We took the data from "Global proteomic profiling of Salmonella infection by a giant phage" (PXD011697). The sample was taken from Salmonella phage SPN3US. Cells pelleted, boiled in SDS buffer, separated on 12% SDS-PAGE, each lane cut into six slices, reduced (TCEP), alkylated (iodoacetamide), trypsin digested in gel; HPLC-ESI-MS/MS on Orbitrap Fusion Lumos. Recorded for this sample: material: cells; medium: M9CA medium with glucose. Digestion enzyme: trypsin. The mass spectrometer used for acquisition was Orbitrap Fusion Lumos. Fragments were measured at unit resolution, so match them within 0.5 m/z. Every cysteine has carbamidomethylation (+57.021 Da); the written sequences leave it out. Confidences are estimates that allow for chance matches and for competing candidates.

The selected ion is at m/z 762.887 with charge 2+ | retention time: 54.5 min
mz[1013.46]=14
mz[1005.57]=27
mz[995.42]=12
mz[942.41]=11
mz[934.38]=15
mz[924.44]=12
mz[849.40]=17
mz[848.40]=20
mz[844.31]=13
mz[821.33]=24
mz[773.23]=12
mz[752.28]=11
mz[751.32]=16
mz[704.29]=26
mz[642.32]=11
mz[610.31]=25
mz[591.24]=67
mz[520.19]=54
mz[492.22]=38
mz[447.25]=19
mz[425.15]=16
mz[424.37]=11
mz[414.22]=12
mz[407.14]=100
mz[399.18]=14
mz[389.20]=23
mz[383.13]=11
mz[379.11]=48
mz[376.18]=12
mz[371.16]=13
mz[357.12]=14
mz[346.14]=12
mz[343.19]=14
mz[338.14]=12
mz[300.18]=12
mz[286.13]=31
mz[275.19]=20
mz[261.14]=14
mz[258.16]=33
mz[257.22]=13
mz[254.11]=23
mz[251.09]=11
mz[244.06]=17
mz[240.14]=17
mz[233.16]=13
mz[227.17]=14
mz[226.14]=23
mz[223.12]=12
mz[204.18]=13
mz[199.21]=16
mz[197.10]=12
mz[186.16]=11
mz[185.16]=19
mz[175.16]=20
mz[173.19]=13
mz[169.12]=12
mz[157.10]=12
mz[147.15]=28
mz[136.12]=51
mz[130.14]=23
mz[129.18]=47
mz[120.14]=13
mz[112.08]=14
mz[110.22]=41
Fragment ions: imm(H) = 110.22; b1 = 112.08; y1 = 147.15; y2-18 = 257.22; y2-17 = 258.16; y2 = 275.19; y3 = 346.14; a4 = 379.11; b4-18 = 389.20; b4 = 407.14; y4 = 447.25; a5 = 492.22; b5 = 520.19; b6 = 591.24; b7 = 704.29; y8 = 821.33; b9-18 = 844.31; y9 = 934.38; y10 = 1005.57
Leading candidate: [Gln->pyro-Glu]-QASHLALSASETAQK (99%)
Mods: cyclisation to pyroglutamate on the N-terminus
Elemental formula: C64H105N19O24
Intensity explained: 45%
Measured neutral mass: 1523.759 Da